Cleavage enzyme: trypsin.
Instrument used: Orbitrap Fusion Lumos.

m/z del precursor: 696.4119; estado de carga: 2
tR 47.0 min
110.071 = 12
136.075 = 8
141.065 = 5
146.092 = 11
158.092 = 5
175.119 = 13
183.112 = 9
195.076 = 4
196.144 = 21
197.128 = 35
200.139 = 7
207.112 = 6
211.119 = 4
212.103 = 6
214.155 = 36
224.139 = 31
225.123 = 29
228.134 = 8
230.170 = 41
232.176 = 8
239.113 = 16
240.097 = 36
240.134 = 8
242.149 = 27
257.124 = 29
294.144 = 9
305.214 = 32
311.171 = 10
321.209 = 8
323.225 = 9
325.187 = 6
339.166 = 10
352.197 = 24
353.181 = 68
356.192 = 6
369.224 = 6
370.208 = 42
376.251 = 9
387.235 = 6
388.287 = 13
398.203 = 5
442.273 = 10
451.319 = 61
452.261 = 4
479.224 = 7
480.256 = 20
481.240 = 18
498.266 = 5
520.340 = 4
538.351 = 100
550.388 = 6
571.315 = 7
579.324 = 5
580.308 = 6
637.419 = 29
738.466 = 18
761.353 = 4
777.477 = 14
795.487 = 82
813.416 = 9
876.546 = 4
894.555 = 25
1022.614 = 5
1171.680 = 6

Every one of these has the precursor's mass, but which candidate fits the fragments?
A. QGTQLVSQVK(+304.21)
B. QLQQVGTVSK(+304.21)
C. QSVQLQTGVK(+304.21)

Answer: B, QLQQVGTVSK(+304.21).

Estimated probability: 99%
Fragment ions:
* 200.139 = QV-CO internal
* 214.155 = a_2
* 224.139 = b_2-H2O
* 225.123 = b_2-NH3
* 228.134 = QV internal
* 242.149 = b_2
* 257.124 = QQ internal
* 305.214 = whole tag
* 352.197 = b_3-H2O
* 353.181 = b_3-NH3
* 356.192 = QQV internal
* 370.208 = b_3
* 451.319 = y_1
* 480.256 = b_4-H2O
* 481.240 = b_4-NH3
* 498.266 = b_4
* 520.340 = y_2-H2O
* 538.351 = y_2
* 579.324 = b_5-H2O
* 580.308 = b_5-NH3
* 637.419 = y_3
* 738.466 = y_4
* 777.477 = y_5-H2O
* 795.487 = y_5
* 876.546 = y_6-H2O
* 894.555 = y_6
* 1022.614 = y_7